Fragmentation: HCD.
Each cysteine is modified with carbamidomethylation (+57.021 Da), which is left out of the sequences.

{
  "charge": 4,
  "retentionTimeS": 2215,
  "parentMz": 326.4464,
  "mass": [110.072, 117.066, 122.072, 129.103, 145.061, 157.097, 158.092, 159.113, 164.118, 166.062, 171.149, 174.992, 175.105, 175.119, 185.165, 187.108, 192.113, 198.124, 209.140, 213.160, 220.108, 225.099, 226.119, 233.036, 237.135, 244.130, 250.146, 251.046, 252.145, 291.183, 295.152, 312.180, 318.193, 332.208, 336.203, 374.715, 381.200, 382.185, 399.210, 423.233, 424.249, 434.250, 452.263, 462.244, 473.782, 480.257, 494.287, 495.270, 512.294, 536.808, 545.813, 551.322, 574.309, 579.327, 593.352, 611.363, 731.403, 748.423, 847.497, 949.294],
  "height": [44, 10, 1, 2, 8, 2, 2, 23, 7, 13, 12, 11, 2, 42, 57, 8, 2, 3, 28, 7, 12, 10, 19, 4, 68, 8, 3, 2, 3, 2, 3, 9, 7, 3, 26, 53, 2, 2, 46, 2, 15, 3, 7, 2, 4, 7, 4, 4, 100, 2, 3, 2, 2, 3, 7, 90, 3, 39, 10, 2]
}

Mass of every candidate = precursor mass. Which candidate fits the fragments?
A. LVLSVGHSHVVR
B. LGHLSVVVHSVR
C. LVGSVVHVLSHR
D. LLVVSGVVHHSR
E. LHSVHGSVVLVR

C, sequence LVGSVVHVLSHR. Looking at matched b and y ions, we get 3 for A, 1 for B, 13 for C, 2 for D and 2 for E.

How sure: firm
Interpreted peaks: y4 (512.294), y5 (611.363), internal VH (237.135), a2 (185.165), y6^2 (374.715), y3 (399.210), imm(H) (110.072), y1 (175.119), y6 (748.423), internal VH-28 (209.140), internal VVH (336.203), internal SV-28 (159.113), internal VGS-18 (226.119), y7^2 (424.249), internal SH (225.099), internal GS-28 (117.066), y7 (847.497), y2 (312.180), internal VGS (244.130), internal SV (187.108), internal GS (145.061), y5-18 (593.352), b2 (213.160), y4-18 (494.287), y4-17 (495.270), y8^2 (473.782), y6^3 (250.146), y2-17 (295.152), y6-17 (731.403), y10^2 (545.813), y3-18 (381.200), y3-17 (382.185), internal SVVH (423.233), y10-18^2 (536.808), internal VG (157.097), y1-17 (158.092), internal VG-28 (129.103)